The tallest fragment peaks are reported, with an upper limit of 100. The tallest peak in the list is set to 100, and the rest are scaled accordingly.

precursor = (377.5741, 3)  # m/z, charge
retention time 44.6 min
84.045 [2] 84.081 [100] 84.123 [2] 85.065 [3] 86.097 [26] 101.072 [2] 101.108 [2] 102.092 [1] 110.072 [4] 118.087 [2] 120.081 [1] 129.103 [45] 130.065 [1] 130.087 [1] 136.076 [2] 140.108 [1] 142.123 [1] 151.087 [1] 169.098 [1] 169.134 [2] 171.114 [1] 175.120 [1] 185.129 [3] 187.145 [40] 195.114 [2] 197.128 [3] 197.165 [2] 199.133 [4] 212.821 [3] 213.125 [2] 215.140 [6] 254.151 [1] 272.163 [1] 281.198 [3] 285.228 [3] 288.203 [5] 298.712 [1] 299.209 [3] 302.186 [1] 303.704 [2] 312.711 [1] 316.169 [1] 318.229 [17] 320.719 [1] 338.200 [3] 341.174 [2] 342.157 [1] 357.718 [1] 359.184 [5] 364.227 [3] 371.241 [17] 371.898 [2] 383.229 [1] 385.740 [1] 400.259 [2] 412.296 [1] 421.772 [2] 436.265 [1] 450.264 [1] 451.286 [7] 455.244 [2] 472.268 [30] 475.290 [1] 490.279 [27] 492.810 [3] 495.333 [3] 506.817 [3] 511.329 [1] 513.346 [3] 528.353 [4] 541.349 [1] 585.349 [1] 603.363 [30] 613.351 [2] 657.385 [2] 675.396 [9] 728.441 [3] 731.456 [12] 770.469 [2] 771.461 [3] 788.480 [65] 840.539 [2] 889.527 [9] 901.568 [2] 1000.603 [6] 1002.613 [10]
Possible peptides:
1. KTIGKLKTEL	0.90
Monoisotopic mass: 1129.7071 Da | Bond coverage: 6 of 9
Annotation:
* 84.081 = K-NH3 immonium
* 788.480 = y7
* 472.268 = y4-H2O
* 603.363 = y5
* 490.279 = y4
* 86.097 = L/I immonium
* 731.456 = y6
* 1002.613 = y9
* 451.286 = y8++
* 528.353 = b5
* 771.461 = y7-NH3
* 492.810 = y9-H2O++
* 770.469 = y7-H2O
* 400.259 = b4
* 101.108 = a1
* 213.125 = b2-NH3
* 901.568 = y8
* 371.898 = precursor-NH3+++
* 511.329 = b5-NH3
* 312.711 = b6-NH3++
* 383.229 = b4-NH3
* 385.740 = y7-H2O++
* 585.349 = y5-H2O
* 302.186 = y5++
* 357.718 = y6-NH3++

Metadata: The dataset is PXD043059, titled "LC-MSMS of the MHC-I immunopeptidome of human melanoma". Sample organism: Homo sapiens. The sample: extract: MHC class I immunoprecipitated peptides. The peptides under study were measured in the absence of a protease digestion step. Instrument = orbitrap.